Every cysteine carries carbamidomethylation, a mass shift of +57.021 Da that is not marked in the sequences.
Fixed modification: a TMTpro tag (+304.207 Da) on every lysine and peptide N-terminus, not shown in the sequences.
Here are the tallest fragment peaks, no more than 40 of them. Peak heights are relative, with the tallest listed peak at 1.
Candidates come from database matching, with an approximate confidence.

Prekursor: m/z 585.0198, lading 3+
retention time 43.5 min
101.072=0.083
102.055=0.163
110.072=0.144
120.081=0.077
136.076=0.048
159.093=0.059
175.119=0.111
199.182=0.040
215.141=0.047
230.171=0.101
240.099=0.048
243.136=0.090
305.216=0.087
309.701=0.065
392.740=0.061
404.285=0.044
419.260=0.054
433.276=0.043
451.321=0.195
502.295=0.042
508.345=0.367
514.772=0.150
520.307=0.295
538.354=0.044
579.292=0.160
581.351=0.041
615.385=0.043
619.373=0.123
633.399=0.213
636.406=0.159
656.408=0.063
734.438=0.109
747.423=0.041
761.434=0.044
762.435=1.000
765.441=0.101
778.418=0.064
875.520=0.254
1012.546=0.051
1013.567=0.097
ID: NTLEILEQGK [very strong, 99%]
Modifications: only the fixed ones; Matched intensity: 68%; Bonds covered: 9 of 9; Protein match: Thiosulfate sulfurtransferase/rhodanese-like domain-containing protein 3 (Tstd3, Q9D0B5); Order not shown by the fragments: none
Identified fragments: {"451.321": "y1", "508.345": "y2", "636.406": "y3", "765.441": "y4", "419.260": "b1", "520.307": "b2", "633.399": "b3", "762.435": "b4", "875.520": "b5", "619.373": "y3-NH3", "502.295": "b2-H2O", "615.385": "b3-H2O", "734.438": "a4", "215.141": "int. TL", "243.136": "int. LE", "101.072": "Q immonium", "102.055": "E immonium", "305.216": "intact tag"}

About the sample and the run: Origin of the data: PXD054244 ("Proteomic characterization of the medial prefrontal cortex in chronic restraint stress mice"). The sample was prepared from Mus musculus. The sample: material: medial prefrontal cortex. Peptides were generated by digestion with trypsin. The data come from Orbitrap Fusion Lumos.